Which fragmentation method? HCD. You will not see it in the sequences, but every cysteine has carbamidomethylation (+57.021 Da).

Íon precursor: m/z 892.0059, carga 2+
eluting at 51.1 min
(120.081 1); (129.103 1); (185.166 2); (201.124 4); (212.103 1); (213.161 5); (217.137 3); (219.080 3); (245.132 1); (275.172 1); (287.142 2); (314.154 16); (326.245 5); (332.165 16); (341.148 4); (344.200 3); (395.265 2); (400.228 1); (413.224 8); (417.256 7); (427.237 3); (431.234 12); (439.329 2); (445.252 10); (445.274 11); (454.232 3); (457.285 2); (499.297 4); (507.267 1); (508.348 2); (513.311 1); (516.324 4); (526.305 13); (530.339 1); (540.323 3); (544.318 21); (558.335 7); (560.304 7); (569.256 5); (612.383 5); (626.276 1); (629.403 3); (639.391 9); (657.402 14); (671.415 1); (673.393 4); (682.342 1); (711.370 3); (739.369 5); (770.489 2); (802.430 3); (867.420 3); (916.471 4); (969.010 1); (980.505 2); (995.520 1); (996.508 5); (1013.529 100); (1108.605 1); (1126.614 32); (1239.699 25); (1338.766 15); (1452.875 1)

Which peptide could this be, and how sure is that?
LSMIVLLPNEIDGLQK
How sure: 99%
Other contenders: none in contention

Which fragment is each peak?
y1-H2O+: 129.103
int. IV-CO: 185.166
b2+: 201.124
int. PN: 212.103
int. IV: 213.161
int. MI-CO: 217.137
int. SM: 219.080
int. MI: 245.132
y2+: 275.172
b3-H2O+: 314.154
int. IVL: 326.245
b3+: 332.165
int. PNE: 341.148
int. MIV: 344.200
a4+: 417.256
b4-H2O+: 427.237
int. SMIV: 431.234
int. IVLL: 439.329
b4+: 445.252
y4+: 445.274
int. LPNE: 454.232
int. MIVL: 457.285
y9++: 507.267
a5+: 516.324
b5-H2O+: 526.305
b5+: 544.318
y5+: 560.304
int. PNEID: 569.256
int. PNEIDG: 626.276
a6+: 629.403
b6-H2O+: 639.391
b6+: 657.402
y6+: 673.393
b7+: 770.489
y7+: 802.430
y8+: 916.471
y9-H2O+: 995.520
y9-NH3+: 996.508
y9+: 1013.529
y10-H2O+: 1108.605
y10+: 1126.614
y11+: 1239.699
y12+: 1338.766